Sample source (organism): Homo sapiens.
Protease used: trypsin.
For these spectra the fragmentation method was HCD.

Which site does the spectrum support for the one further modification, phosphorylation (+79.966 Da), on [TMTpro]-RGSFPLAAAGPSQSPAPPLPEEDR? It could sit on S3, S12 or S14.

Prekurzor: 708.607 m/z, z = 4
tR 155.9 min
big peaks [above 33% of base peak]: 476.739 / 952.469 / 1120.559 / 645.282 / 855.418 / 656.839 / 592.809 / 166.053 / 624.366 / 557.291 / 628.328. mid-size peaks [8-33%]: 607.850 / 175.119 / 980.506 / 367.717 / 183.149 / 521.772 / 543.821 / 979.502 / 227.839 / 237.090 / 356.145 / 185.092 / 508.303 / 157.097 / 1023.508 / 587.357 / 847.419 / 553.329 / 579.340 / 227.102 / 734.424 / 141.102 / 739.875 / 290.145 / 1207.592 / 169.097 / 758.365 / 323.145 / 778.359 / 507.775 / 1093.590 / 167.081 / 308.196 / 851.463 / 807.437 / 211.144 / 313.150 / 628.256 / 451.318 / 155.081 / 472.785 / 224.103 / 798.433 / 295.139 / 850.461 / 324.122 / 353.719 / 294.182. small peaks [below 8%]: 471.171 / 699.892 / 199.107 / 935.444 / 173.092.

The signal assigned to b7^2 at 557.291, b8^2 at 592.809 and b10^2 at 656.839 is compatible with S3 and not with S12. Take b7^2 at 557.291, b8^2 at 592.809 and b10^2 at 656.839: this evidence fits S3 and not S14. Localized to S3: [TMTpro]-RGS[Phospho]FPLAAAGPSQSPAPPLPEEDR.

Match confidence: very strong, 99%
What each peak is: 175.119 y1 | 290.145 y2 | 645.282 y5 | 323.145 y5^2 | 758.365 y6 | 855.418 y7 | 952.469 y8 | 476.739 y8^2 | 1023.508 y9 | 1120.559 y10 | 1207.592 y11 | 521.772 b6^2 | 557.291 b7^2 | 592.809 b8^2 | 628.328 b9^2 | 656.839 b10^2 | 628.256 y5-17 | 935.444 y8-17 | 587.357 b3-98 | 294.182 b3-98^2 | 734.424 b4-98 | 367.717 b4-98^2 | 472.785 b6-98^2 | 508.303 b7-98^2 | 543.821 b8-98^2 | 579.340 b9-98^2 | 607.850 b10-98^2 | 699.892 b12-98^2 | 739.875 b12-18^2 | 807.437 b14-98^2 | 847.419 b14-18^2 | 141.102 internal-PA-28 | 155.081 internal-GP | 157.097 internal-PS-28 | 167.081 internal-PS-18 | 169.097 internal-PA | 183.149 internal-PL-28 | 185.092 internal-PS | 199.107 internal-PE-28 | 211.144 internal-PL | 227.102 internal-PE | 295.139 internal-PSQ-18 | 308.196 internal-PPL | 313.150 internal-PSQ | 356.145 internal-PEE | 471.171 internal-PEED